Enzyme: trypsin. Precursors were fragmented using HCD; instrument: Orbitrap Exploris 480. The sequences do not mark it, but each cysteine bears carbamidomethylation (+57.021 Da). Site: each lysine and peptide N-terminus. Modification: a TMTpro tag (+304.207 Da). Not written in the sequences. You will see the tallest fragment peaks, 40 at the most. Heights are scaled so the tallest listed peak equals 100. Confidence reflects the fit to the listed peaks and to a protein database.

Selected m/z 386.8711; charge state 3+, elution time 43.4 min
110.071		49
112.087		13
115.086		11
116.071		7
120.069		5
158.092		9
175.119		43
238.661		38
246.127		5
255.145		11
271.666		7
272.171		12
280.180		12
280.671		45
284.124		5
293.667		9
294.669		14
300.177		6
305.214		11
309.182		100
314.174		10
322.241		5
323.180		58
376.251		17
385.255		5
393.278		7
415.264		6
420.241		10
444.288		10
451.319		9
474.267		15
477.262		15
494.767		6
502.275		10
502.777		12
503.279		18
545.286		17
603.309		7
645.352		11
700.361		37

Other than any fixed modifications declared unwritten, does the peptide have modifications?
Yes. What should be reported: deamidation on N1.

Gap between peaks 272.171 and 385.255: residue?
Observed 113.084, residue mass 113.084, matched to leucine or isoleucine (L/I).

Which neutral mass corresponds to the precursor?
Evaluating 3 × (m/z − 1.00728) gives 1157.591 Da.

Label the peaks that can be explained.
110.071 is imm H, 112.087 is imm R-17, 158.092 is y1-17, 175.119 is y1, 255.145 is y2-17, 272.171 is y2, 305.214 is tag ion, 385.255 is y3, 420.241 is b1, 477.262 is b2, 545.286 is y4

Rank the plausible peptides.
N[Deamidated]GHCIPR
Certainty: 0.99